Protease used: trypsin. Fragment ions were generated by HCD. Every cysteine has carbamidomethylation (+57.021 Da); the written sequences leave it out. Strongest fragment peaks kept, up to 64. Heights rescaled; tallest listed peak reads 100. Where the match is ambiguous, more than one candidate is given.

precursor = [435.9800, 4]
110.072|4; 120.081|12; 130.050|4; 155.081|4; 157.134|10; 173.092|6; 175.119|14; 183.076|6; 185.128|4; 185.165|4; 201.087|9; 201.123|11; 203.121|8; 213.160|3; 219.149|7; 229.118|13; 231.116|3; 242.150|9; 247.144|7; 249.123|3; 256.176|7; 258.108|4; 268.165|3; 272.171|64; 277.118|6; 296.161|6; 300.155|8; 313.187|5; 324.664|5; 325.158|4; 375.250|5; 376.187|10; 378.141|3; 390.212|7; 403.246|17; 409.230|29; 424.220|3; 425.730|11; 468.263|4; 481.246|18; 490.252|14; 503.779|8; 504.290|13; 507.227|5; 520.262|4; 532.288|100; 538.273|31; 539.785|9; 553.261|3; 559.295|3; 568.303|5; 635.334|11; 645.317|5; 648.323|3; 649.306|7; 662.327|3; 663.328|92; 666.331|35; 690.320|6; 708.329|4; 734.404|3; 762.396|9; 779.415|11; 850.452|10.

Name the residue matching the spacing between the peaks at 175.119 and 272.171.
A gap of 97.052 fits proline (P), residue mass 97.053.

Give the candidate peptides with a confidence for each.
RVFEMVEALQEHPR
Conf.: fairly confident, 90%

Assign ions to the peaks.
110.072: imm. H, 120.081: b2-17(2+), 157.134: internal AL-28, 173.092: internal EA-28, 175.119: y1, 183.076: internal EA-18, 185.128: internal AL, 201.087: internal EA, 201.123: internal VE-28, 203.121: internal MV-28, 219.149: internal VF-28, 229.118: internal VE, 231.116: internal MV, 242.150: internal LQ, 247.144: internal VF, 249.123: internal FE-28, 256.176: b2, 258.108: internal QE, 272.171: y2, 277.118: internal FE, 300.155: internal VEA, 313.187: internal ALQ, 324.664: y5-18(2+), 325.158: y5-17(2+), 375.250: a3, 376.187: internal VFE, 390.212: y6(2+), 403.246: b3, 409.230: y3, 425.730: y7(2+), 481.246: y8-18(2+), 490.252: y8(2+), 504.290: a4, 507.227: internal VFEM, 520.262: y4-18, 532.288: b4, 538.273: y4, 539.785: y9(2+), 635.334: a5, 645.317: b5-18, 648.323: y5-18, 649.306: y5-17, 663.328: b5, 666.331: y5, 734.404: a6, 762.396: b6, 779.415: y6, 850.452: y7

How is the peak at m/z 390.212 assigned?
Peak m/z 390.212 -> y6(2+): the last 6 residues (LQEHPR), charge 2+.

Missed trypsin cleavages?
No cut occurred after R1, so the count is 1.

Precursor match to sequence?
A theoretical m/z of 435.9767 puts the error at +7.6 ppm.

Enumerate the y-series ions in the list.
y1, y2, y3, y4, y5, y6, y7, y8 and y9.